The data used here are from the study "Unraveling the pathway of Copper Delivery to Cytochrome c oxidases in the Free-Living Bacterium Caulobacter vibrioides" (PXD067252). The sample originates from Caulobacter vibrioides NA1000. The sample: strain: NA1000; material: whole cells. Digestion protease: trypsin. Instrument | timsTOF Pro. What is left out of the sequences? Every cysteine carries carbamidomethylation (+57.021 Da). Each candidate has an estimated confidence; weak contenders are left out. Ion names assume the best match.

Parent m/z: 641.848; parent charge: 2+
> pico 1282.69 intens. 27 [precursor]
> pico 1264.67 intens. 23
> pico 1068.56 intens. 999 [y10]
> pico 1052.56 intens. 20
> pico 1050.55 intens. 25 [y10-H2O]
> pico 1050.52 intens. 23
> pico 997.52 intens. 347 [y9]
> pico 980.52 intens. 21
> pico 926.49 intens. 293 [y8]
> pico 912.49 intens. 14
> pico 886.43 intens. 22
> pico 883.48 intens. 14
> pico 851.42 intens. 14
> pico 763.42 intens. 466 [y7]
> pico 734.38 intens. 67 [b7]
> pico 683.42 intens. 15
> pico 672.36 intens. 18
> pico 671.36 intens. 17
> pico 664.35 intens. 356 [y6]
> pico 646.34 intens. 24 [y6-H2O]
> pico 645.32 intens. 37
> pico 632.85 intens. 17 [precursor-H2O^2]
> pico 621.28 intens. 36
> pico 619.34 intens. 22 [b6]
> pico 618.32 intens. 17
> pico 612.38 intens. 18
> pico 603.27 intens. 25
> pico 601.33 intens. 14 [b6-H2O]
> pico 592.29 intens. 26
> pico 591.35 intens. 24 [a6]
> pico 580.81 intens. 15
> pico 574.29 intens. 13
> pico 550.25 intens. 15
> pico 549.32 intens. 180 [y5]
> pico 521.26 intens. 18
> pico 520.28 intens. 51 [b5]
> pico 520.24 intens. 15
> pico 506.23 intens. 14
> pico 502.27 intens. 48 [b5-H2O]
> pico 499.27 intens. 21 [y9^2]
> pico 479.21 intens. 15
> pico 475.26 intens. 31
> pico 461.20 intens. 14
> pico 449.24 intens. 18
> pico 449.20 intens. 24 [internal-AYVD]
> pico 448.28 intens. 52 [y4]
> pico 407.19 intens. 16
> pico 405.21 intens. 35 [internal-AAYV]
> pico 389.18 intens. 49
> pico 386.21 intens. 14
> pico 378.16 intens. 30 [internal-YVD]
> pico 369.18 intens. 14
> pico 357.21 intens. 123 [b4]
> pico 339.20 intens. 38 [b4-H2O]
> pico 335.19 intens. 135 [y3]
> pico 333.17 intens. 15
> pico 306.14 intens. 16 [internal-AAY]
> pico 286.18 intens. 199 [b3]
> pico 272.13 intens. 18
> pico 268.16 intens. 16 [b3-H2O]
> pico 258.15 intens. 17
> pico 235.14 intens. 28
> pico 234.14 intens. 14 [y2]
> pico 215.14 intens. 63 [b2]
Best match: TIAAYVDTLTSK [0.99]
Modifications: none | Chemical formula: C57H95N13O20 | Intensity explained: 84% | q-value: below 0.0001 | Source protein: Glutamine--fructose-6-phosphate aminotransferase [isomerizing] (glmS, Q9ABV2) | Position in protein: 266-277 | Organism: Caulobacter vibrioides | Precursor neutral mass: 1281.681 Da